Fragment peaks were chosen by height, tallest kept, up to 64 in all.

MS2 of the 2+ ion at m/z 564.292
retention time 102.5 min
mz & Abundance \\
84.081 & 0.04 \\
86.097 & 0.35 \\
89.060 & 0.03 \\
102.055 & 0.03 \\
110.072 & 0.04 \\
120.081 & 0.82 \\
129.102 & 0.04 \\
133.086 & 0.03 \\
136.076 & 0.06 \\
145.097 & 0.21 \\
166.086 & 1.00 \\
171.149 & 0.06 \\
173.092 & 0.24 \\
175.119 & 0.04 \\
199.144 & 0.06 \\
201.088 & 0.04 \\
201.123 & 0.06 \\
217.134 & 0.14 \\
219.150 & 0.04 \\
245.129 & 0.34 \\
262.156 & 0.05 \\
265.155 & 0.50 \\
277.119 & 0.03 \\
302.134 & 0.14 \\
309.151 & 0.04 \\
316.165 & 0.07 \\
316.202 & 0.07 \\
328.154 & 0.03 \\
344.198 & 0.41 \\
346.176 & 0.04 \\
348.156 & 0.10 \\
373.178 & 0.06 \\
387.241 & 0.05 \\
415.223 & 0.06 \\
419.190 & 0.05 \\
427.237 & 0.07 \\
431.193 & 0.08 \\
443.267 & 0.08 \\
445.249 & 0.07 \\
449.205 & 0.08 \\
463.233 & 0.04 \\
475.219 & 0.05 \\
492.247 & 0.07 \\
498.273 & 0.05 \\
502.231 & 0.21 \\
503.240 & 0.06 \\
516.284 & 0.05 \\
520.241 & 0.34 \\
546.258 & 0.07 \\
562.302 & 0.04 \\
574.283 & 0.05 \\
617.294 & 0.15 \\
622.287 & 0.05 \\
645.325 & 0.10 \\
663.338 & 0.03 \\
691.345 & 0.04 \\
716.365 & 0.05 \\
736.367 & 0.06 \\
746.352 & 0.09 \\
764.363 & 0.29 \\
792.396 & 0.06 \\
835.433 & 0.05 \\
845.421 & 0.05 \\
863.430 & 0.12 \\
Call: TAEFAPFVVF [99%]
Modifications: none
Chemical formula: C57H78N10O14
Calculated mass: 1126.5699 Da
Share of listed intensity explained: 75%
Cleavages seen: 8 of 9
Residues the ladder does not order: T1-A2
Annotated peaks:
- imm. E, 102.055
- imm. F, 120.081
- a2, 145.097
- y1, 166.086
- int(VV-CO), 171.149
- b2, 173.092
- int(VV), 199.144
- int(AE), 201.088
- int(PF-CO), 217.134
- int(PF), 245.129
- y2, 265.155
- int(EF), 277.119
- b3, 302.134
- int(FAP), 316.165
- int(PFV), 344.198
- int(AEF), 348.156
- int(AEFA), 419.190
- b4-H2O, 431.193
- int(PFVV), 443.267
- b4, 449.205
- int(FAPF), 463.233
- a5, 492.247
- b5-H2O, 502.231
- b5, 520.241
- b6, 617.294
- a7, 736.367
- b7-H2O, 746.352
- b7, 764.363
- a8, 835.433
- b8-H2O, 845.421
- b8, 863.430

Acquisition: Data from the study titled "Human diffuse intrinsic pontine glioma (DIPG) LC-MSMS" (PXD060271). The sample derives from Homo sapiens. Conditions of this sample: material: cells; extract: anti-Flag immunoprecipitation. Proteins were subjected to digestion with trypsin. Spectra from Q Exactive HF, fragmentation method HCD.